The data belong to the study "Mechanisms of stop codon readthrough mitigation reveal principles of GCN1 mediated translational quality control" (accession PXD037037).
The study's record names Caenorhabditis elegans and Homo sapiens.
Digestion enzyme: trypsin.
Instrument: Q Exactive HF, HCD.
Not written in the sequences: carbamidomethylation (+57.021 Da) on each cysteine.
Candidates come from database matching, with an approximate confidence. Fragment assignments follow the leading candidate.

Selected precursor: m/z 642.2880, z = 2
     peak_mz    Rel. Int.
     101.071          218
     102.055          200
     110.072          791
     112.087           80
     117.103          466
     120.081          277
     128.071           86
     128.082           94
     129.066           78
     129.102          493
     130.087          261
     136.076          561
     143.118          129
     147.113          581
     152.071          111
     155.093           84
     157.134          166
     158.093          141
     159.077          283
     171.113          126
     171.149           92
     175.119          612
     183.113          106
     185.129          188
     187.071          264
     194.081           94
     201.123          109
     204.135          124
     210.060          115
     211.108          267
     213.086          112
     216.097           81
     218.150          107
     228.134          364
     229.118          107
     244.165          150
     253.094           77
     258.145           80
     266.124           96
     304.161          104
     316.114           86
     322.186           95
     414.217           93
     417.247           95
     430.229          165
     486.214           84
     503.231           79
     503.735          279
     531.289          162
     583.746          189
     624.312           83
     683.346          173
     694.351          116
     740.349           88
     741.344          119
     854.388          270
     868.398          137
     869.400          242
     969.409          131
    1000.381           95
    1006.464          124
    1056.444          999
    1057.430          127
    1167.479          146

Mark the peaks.
| m/z | ion |
|---|---|
| 101.071 | immonium Q |
| 102.055 | immonium E |
| 112.087 | immonium R-NH3 |
| 136.076 | immonium Y |
| 158.093 | y1-NH3 |
| 175.119 | y1 |
| 211.108 | b2-NH3 |
| 228.134 | b2 |
| 304.161 | y2 |
| 417.247 | y3 |
| 531.289 | y4 |
| 583.746 | y9-H2O^2 |
| 694.351 | y5 |
| 854.388 | y6 |
| 969.409 | y7 |
| 1056.444 | y8 |
| 1167.479 | y9-NH3 |

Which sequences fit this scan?
VQSDCYNLER
Confidence: 0.99

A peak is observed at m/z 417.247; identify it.
The m/z 417.247 peak is y3, meaning the last 3 residues (LER), charge 1+.

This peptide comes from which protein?
E3 ubiquitin-protein ligase bre-1 (rfp-1, P34537, Caenorhabditis elegans), residues 209 to 218.

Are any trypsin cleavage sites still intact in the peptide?
No.